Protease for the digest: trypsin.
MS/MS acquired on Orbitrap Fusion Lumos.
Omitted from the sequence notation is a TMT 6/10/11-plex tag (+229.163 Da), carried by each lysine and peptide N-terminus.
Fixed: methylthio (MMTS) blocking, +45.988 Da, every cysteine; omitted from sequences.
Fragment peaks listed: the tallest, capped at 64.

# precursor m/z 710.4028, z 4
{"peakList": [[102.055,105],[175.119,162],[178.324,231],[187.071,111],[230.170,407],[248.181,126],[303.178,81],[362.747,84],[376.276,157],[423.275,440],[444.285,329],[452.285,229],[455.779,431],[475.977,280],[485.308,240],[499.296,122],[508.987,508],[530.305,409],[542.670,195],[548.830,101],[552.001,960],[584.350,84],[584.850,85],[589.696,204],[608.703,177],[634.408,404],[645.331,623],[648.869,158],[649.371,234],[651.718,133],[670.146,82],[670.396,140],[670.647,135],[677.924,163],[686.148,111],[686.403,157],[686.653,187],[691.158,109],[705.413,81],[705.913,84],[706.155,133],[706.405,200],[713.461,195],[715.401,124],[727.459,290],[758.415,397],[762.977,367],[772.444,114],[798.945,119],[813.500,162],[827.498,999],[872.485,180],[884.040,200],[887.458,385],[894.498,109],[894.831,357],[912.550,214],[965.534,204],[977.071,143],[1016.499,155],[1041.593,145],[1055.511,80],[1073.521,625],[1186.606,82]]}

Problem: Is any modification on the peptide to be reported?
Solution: No, there is none to report.

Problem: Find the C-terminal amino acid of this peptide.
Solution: Arginine (R).

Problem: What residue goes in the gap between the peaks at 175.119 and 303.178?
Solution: Delta = 128.059; match: glutamine (Q) (residue mass 128.059).

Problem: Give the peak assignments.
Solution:
102.055: imm(E)
175.119: y1
187.071: AD internal
230.170: intact tag
303.178: y2
423.275: b5^3
452.285: b6^3
485.308: b7^3
508.987: b8^3
530.305: y4
552.001: b9^3
589.696: b10^3
608.703: b11^3
634.408: b5^2
645.331: y5
651.718: b12^3
677.924: b6^2
706.155: precursor-17^4
706.405: precursor-17^4 13C
727.459: b7^2
758.415: y6
762.977: b8^2
827.498: b9^2
884.040: b10^2
912.550: b11^2
977.071: b12^2
1055.511: y9-17

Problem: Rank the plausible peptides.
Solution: KKHADSVAELGEQIDNLQR
ID confidence: 90%

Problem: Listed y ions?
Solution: y1, y2, y4, y5 and y6.